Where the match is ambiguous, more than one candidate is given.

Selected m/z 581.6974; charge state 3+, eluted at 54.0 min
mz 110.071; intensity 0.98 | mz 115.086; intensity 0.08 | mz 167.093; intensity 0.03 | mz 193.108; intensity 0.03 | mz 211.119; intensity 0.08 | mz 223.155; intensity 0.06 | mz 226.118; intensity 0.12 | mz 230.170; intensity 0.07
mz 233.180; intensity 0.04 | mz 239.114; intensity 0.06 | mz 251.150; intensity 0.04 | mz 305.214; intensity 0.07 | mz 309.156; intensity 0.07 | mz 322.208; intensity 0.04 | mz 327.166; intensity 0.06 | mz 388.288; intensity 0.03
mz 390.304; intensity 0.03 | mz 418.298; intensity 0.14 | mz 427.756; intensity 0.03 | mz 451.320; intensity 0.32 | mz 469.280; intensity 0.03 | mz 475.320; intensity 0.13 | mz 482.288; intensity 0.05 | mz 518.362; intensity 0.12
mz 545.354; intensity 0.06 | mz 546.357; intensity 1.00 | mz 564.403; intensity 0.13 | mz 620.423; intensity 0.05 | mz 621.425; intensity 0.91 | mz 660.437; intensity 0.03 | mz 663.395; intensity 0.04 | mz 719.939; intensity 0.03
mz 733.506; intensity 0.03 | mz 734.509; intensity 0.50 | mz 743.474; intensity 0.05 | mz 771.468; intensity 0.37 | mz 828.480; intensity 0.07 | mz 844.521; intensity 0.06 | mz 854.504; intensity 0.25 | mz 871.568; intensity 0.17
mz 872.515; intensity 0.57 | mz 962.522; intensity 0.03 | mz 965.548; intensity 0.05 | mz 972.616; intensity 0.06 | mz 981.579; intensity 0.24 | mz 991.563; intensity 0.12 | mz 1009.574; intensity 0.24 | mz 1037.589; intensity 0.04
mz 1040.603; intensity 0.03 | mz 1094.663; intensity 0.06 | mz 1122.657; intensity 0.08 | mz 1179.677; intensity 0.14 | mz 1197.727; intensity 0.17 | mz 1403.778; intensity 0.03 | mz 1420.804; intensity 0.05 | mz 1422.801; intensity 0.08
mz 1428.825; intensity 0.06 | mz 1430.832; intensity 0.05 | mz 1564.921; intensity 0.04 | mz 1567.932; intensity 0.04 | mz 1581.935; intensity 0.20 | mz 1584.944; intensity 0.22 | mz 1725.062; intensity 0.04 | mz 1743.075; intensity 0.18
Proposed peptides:
  [TMTpro]-LGAPQTHLGLK[TMTpro]: 99%
Elemental formula: C67[13C]14H137N17[15N]4O20; Monoisotopic mass: 1742.0700 Da; Matched intensity: 82%; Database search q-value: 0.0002
Annotated peaks:
mz 110.071; intensity 0.98; ann immonium H | mz 115.086; intensity 0.08; ann ? | mz 167.093; intensity 0.03; ann ? | mz 193.108; intensity 0.03; ann ? | mz 211.119; intensity 0.08; ann internal-TH-CO | mz 223.155; intensity 0.06; ann internal-HL-CO | mz 226.118; intensity 0.12; ann internal-PQ | mz 230.170; intensity 0.07; ann ?
mz 233.180; intensity 0.04; ann ? | mz 239.114; intensity 0.06; ann internal-TH | mz 251.150; intensity 0.04; ann internal-HL | mz 305.214; intensity 0.07; ann intact tag | mz 309.156; intensity 0.07; ann internal-PQT-H2O | mz 322.208; intensity 0.04; ann ? | mz 327.166; intensity 0.06; ann internal-PQT | mz 388.288; intensity 0.03; ann ?
mz 390.304; intensity 0.03; ann a1 | mz 418.298; intensity 0.14; ann b1 | mz 427.756; intensity 0.03; ann ? | mz 451.320; intensity 0.32; ann y1 | mz 469.280; intensity 0.03; ann ? | mz 475.320; intensity 0.13; ann b2 | mz 482.288; intensity 0.05; ann ? | mz 518.362; intensity 0.12; ann a3
mz 545.354; intensity 0.06; ann ? | mz 546.357; intensity 1.00; ann b3 | mz 564.403; intensity 0.13; ann y2 | mz 620.423; intensity 0.05; ann ? | mz 621.425; intensity 0.91; ann y3 | mz 660.437; intensity 0.03; ann ? | mz 663.395; intensity 0.04; ann y10^2 | mz 719.939; intensity 0.03; ann ?
mz 733.506; intensity 0.03; ann ? | mz 734.509; intensity 0.50; ann y4 | mz 743.474; intensity 0.05; ann a5 | mz 771.468; intensity 0.37; ann b5 | mz 828.480; intensity 0.07; ann ? | mz 844.521; intensity 0.06; ann a6 | mz 854.504; intensity 0.25; ann b6-H2O | mz 871.568; intensity 0.17; ann y5
mz 872.515; intensity 0.57; ann b6 | mz 962.522; intensity 0.03; ann ? | mz 965.548; intensity 0.05; ann ? | mz 972.616; intensity 0.06; ann y6 | mz 981.579; intensity 0.24; ann a7 | mz 991.563; intensity 0.12; ann b7-H2O | mz 1009.574; intensity 0.24; ann b7 | mz 1037.589; intensity 0.04; ann ?
mz 1040.603; intensity 0.03; ann ? | mz 1094.663; intensity 0.06; ann a8 | mz 1122.657; intensity 0.08; ann b8 | mz 1179.677; intensity 0.14; ann b9 | mz 1197.727; intensity 0.17; ann y8 | mz 1403.778; intensity 0.03; ann ? | mz 1420.804; intensity 0.05; ann ? | mz 1422.801; intensity 0.08; ann ?
mz 1428.825; intensity 0.06; ann ? | mz 1430.832; intensity 0.05; ann ? | mz 1564.921; intensity 0.04; ann ? | mz 1567.932; intensity 0.04; ann ? | mz 1581.935; intensity 0.20; ann ? | mz 1584.944; intensity 0.22; ann ? | mz 1725.062; intensity 0.04; ann ? | mz 1743.075; intensity 0.18; ann p

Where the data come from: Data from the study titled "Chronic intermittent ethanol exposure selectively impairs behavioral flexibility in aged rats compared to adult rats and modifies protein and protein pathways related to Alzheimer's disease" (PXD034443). Sample organism: Rattus norvegicus. Experimental condition: material: hippocampus; time: aged (70 weeks old at start); tmt mix: ethanol gavage and water gavage rats; fraction: 16. The digest was prepared with trypsin. MS instrument: Q Exactive HF.